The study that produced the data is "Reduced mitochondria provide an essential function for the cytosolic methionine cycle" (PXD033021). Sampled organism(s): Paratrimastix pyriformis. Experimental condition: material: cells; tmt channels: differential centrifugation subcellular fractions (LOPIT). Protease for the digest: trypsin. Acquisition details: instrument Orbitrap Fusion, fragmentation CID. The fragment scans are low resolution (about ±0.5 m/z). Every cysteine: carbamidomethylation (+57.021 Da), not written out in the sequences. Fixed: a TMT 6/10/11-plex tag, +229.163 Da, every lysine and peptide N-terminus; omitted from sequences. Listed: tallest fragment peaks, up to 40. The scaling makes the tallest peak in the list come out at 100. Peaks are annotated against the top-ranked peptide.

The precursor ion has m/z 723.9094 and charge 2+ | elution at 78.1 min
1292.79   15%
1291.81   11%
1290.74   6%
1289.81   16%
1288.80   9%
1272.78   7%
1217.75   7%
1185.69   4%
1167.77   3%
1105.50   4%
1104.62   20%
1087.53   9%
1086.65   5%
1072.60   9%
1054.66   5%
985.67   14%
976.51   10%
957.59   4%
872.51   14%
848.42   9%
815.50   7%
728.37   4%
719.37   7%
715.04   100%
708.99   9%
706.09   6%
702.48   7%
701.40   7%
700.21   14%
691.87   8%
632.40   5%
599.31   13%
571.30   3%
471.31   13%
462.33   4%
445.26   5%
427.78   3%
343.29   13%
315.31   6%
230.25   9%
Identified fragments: {"462.33": "y4", "632.40": "y6 +GI", "719.37": "y7 +S", "848.42": "y8 +E", "976.51": "y9 +Q", "1104.62": "y10 +Q", "343.29": "b1 +L", "471.31": "b2 +Q", "599.31": "b3 +Q", "728.37": "b4 +E", "815.50": "b5 +S", "872.51": "b6 +G", "985.67": "b7 +I", "1072.60": "b8 +S", "1185.69": "b9 +L", "1272.78": "b10 +S", "445.26": "y4-NH3", "702.48": "y7-NH3", "1086.65": "y10-H2O", "1087.53": "y10-NH3", "1054.66": "b8-H2O", "1167.77": "b9-H2O", "315.31": "a1", "571.30": "a3", "957.59": "a7", "715.04": "precursor-H2O++", "1105.50": "y10 13C"}
First choice: LQQESGISLSR
Probability: 0.99
Precursor mass error: +0.1 ppm
Backbone bonds with an ion: 10 of 10
Source protein: AAA+ ATPase domain-containing protein (PAPYR_7459, A0ABQ8UIB8)
Residues whose order the peaks leave open: none